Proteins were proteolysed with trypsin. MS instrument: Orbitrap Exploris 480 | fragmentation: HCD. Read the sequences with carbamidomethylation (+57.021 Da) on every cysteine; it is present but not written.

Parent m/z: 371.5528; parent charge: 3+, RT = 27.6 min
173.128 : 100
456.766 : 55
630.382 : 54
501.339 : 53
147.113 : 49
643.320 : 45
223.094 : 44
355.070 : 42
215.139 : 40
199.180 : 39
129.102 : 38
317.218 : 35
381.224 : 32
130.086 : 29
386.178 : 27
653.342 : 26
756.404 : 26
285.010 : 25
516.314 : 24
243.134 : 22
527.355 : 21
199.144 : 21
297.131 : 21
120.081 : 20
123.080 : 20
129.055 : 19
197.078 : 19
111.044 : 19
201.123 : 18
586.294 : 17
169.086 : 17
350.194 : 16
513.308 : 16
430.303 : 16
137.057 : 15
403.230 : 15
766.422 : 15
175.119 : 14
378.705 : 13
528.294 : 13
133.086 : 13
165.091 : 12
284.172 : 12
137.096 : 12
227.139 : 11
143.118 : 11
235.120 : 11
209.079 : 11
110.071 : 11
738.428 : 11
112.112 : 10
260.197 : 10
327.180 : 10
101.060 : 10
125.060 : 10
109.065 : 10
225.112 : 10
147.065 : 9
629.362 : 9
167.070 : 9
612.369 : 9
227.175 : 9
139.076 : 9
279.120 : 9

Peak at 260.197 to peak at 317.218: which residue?
The gap is 57.021, which matches glycine (G), residue mass 57.021.

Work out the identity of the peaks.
{"y1-H2O": 129.102, "y1-NH3": 130.086, "y1": 147.113, "a2": 173.128, "b2": 201.123, "y2": 260.197, "y3": 317.218, "int NRD": 386.178, "y4": 430.303, "y8++": 456.766, "y9++": 513.308, "y5": 527.355, "b5": 586.294}

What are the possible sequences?
SLNRDPLGLK
Match confidence: 99%

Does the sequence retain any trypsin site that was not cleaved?
Total missed: 1 (after R4).

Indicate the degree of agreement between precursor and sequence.
Theoretical m/z 371.5523; mass error +1.4 ppm.

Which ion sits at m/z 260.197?
The peak at m/z 260.197 is assigned to y2, which represents the last 2 residues (LK), charge 1+.

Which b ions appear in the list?
b2 and b5.